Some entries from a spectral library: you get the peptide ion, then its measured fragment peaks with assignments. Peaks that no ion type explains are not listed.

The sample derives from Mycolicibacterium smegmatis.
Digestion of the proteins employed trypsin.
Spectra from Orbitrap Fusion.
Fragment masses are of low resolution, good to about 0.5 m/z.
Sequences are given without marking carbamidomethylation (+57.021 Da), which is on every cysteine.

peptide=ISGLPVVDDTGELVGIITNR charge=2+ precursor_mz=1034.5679
175.1[36.9][y1]  183.2[18.1][b2-H2O]  201.1[32.8][b2]  230.1[24.1][a3]  240.2[100.0][b3-H2O]
258.2[95.3][b3]  343.2[83.3][a4]  371.2[23.5][b4]  390.2[37.5][y3]  503.3[55.4][y4]
504.2[17.8][y4 isotope]  539.4[24.2][a6]  616.3[25.6][y5]  673.4[69.5][y6]  674.4[26.5][y6 isotope]
849.5[35.7][y16 2+]  885.4[23.8][y8]  1071.6[28.0][y10]  1172.6[25.5][y11]  1287.7[19.9][y12]
1402.7[25.5][y13]
Confidence: 0.99

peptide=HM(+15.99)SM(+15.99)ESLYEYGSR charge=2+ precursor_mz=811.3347
175.1[31.9][y1]  285.1[100.0][b2]  319.2[32.4][y3]  482.2[75.5][y4]  611.3[32.0][y5]
774.5[53.2][y6]  887.4[30.1][y7]  974.5[66.3][y8]  975.4[21.1][y8 isotope]  1103.5[32.3][y9]
1337.6[34.6][y11]  1338.6[24.9][y11 isotope]
Confidence: 0.99

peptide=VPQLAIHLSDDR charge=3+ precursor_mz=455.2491
157.1[22.9][y1-H2O]  169.1[16.9][a2]  175.1[100.0][y1]  197.1[22.1][b2]  290.2[83.3][y2]
371.8[68.9][y6 2+]  410.3[26.6][a4]  422.6[30.2][y11 3+]  474.2[16.4][y4-H2O]  492.2[51.7][y4]
493.2[17.7][y4 isotope]  520.4[24.9][y9 2+]  575.5[25.4][y10-H2O 2+]  605.4[74.4][y5]  742.3[46.4][y6]
743.4[17.4][y6 isotope]  855.5[17.4][y7]  926.5[18.6][y8]
Confidence: 0.99

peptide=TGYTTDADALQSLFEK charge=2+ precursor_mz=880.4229
129.2[16.9][y1-H2O]  130.1[19.0][y1-NH3]  136.0[100.0][imm Y]  147.1[16.1][y1]  159.0[22.3][b2]
276.1[9.4][y2]  322.2[17.4][b3]  405.2[12.7][y3-H2O or b4-H2O]  423.1[19.8][y3 or b4]  623.3[11.7][y5]
734.3[9.3][y6-NH3]  935.5[14.0][y8]
Confidence: 0.99